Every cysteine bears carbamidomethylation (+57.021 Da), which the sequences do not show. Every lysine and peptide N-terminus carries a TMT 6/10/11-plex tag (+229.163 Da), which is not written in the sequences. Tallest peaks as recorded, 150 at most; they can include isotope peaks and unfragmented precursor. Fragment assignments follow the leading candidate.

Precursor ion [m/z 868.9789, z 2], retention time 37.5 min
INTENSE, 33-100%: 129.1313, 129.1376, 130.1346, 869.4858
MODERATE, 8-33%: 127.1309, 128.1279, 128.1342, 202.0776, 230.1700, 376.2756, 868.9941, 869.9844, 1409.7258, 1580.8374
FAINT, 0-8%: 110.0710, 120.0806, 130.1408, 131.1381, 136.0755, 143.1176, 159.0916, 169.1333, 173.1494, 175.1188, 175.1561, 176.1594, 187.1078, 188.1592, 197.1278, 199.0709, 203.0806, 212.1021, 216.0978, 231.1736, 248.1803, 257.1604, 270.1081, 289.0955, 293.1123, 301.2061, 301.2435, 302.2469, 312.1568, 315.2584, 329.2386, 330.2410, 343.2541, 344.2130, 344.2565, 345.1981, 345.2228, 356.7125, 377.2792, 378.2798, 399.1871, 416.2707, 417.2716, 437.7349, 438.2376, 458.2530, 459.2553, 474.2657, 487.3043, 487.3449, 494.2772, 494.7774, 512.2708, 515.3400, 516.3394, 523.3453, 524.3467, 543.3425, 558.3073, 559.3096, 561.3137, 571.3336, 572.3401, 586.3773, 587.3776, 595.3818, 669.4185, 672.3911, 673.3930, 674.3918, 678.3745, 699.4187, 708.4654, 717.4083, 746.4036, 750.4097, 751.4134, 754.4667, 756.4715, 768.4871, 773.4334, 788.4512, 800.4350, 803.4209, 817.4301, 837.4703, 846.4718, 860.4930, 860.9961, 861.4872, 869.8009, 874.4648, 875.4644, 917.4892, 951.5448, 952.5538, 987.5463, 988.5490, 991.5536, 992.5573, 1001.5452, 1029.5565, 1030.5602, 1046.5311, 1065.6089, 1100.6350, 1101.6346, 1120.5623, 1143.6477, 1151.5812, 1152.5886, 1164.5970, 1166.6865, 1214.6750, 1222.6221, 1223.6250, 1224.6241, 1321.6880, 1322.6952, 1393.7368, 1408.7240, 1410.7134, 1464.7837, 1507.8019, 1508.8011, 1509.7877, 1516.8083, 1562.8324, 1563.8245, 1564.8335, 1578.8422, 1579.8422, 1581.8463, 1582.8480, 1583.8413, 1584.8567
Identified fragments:
reporter ion 127.1309
reporter ion 128.1279
reporter ion 128.1342
reporter ion 129.1313
reporter ion 129.1376
reporter ion 130.1346
reporter ion 130.1408
reporter ion 131.1381
imm Y 136.0755
y1 175.1188
cleaved tag 230.1700
cleaved tag+i 231.1736
y2-NH3 257.1604
internal ACG 289.0955
a1 301.2435
a1+i 302.2469
b1 329.2386
b1+i 330.2410
y3 345.2228
b2 416.2707
b2+i 417.2716
y4 474.2657
a3 487.3449
b3 515.3400
b3+i 516.3394
b4 586.3773
b4+i 587.3776
b5 746.4036
y6 750.4097
y6+i 751.4134
b6 803.4209
y7-NH3 846.4718
b7 874.4648
b7+i 875.4644
b8 987.5463
b8+i 988.5490
y9 991.5536
y9+i 992.5573
b9 1100.6350
b9+i 1101.6346
y10 1151.5812
y11 1222.6221
y12 1321.6880
y13 1408.7240
b13 1562.8324
b13+i 1563.8245
b13+2i 1564.8335
Likeliest peptide: VSVACGAILYEAVR, 99%
Calculated monoisotopic mass: 1735.9494 Da
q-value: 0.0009
Measured neutral mass: 1735.943 Da
Cleavage: one end was not made by the enzyme

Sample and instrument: The sample was taken from Chryseobacterium sp. P567. Conditions of this sample: strain: WX1; material: cells; time: 24 h; medium: doxycycline degradation medium. The peptides result from digestion with trypsin. Recorded with HCD fragmentation (instrument: Orbitrap Exploris 480).